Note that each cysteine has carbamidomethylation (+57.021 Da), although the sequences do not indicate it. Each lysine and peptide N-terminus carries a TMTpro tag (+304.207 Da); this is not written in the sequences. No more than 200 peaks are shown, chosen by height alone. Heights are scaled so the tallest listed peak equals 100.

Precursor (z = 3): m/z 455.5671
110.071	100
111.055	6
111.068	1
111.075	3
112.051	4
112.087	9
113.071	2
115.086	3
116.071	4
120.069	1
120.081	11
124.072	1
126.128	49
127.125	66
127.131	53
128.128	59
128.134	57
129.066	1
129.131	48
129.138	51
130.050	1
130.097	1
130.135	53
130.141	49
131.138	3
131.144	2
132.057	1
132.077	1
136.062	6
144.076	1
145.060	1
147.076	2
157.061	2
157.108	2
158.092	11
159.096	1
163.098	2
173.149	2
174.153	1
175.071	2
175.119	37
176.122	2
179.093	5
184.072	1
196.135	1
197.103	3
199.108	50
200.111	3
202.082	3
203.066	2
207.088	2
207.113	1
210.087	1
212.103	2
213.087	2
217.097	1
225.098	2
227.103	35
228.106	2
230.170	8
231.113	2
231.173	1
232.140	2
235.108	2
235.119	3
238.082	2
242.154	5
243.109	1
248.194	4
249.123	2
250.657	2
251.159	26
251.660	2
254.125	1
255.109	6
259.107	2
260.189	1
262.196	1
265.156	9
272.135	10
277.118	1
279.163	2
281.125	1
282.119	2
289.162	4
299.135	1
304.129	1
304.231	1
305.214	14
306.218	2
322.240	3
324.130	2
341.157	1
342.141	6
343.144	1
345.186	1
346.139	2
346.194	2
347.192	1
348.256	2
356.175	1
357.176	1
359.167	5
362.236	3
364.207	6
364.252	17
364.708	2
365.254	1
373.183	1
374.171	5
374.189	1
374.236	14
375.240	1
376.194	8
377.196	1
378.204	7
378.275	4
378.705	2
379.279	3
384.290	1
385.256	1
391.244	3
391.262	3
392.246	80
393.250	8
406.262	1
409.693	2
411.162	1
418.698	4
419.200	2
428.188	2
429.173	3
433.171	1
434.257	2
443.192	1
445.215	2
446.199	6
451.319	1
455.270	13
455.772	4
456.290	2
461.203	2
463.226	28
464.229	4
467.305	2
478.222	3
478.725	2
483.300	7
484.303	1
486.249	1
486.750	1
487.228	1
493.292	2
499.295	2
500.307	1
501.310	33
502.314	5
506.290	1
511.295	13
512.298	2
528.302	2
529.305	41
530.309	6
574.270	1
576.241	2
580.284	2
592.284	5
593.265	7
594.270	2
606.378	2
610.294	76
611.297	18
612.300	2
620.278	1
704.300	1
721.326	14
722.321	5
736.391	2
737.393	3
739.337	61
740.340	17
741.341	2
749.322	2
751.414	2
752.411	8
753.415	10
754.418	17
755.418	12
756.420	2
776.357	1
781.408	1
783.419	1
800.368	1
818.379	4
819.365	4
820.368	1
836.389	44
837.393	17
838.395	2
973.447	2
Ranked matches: {"SHPEFSSNR": "99%"}
Formula: C52[13C]7H90N16[15N]2O19; Calculated monoisotopic mass: 1363.6805 Da; Error: -0.8 ppm; Explained intensity: 81%; Backbone bonds with an ion: 8 of 8; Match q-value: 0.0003; Protein's organism: Homo sapiens; Observed mass: 1363.679 Da; Order not shown by the fragments: none
Peak identities:
110.071 → imm. H
111.075 → imm. H isotope
112.087 → imm. R-NH3
120.081 → imm. F
126.128 → reporter ion
127.125 → reporter ion
127.131 → reporter ion
128.128 → reporter ion
128.134 → reporter ion
129.131 → reporter ion
129.138 → reporter ion
130.135 → reporter ion
130.141 → reporter ion
131.138 → reporter ion
131.144 → reporter ion
147.076 → SS-CO internal
157.061 → SS-H2O internal
157.108 → y(1)-H2O+
158.092 → y(1)-NH3+
159.096 → y(1)-NH3+ isotope
175.071 → SS internal
175.119 → y(1)+
176.122 → y(1)+ isotope
184.072 → SN-H2O internal
199.108 → PE-CO internal
200.111 → PE-CO internal isotope
202.082 → SN internal
207.113 → FS-CO internal
217.097 → FS-H2O internal
227.103 → PE internal
228.106 → PE internal isotope
235.108 → FS internal
235.119 → HP internal
249.123 → EF-CO internal
259.107 → EF-H2O internal
265.156 → b(2)++
272.135 → y(2)-NH3+
277.118 → EF internal
289.162 → y(2)+
305.214 → tag ion
306.218 → tag ion isotope
359.167 → y(3)-NH3+
364.252 → a(1)+
365.254 → a(1)+ isotope
374.171 → PEF internal
376.194 → y(3)+
377.196 → y(3)+ isotope
378.204 → b(4)++
378.705 → b(4)++ isotope
392.246 → b(1)+
393.250 → b(1)+ isotope
409.693 → y(7)-H2O++
418.698 → y(7)++
419.200 → y(7)++ isotope
445.215 → y(4)-H2O+
446.199 → y(4)-NH3+
461.203 → PEFS internal
463.226 → y(4)+
464.229 → y(4)+ isotope
478.222 → y(8)-H2O++
478.725 → y(8)-H2O++ isotope
486.249 → b(6)-H2O++
486.750 → b(6)-H2O++ isotope
487.228 → y(8)++
501.310 → a(2)+
502.314 → a(2)+ isotope
511.295 → b(2)-H2O+
512.298 → b(2)-H2O+ isotope
529.305 → b(2)+
530.309 → b(2)+ isotope
592.284 → y(5)-H2O+
593.265 → y(5)-NH3+
594.270 → y(5)-NH3+ isotope
610.294 → y(5)+
611.297 → y(5)+ isotope
612.300 → y(5)+ 2nd isotope
721.326 → y(6)-H2O+
737.393 → b(4)-H2O+
739.337 → y(6)+
740.340 → y(6)+ isotope
741.341 → y(6)+ 2nd isotope
818.379 → y(7)-H2O+
819.365 → y(7)-NH3+
820.368 → y(7)-NH3+ isotope
836.389 → y(7)+
837.393 → y(7)+ isotope
838.395 → y(7)+ 2nd isotope
973.447 → y(8)+

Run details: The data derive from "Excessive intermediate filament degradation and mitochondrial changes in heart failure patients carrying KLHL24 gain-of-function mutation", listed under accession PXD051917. Species: Homo sapiens. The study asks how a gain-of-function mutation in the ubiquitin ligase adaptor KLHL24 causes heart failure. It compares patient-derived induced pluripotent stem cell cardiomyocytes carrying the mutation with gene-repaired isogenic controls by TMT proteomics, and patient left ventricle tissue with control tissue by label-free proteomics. The protein sample was treated with trypsin for digestion. Spectra were acquired by HCD fragmentation; the instrument was Orbitrap Exploris 480.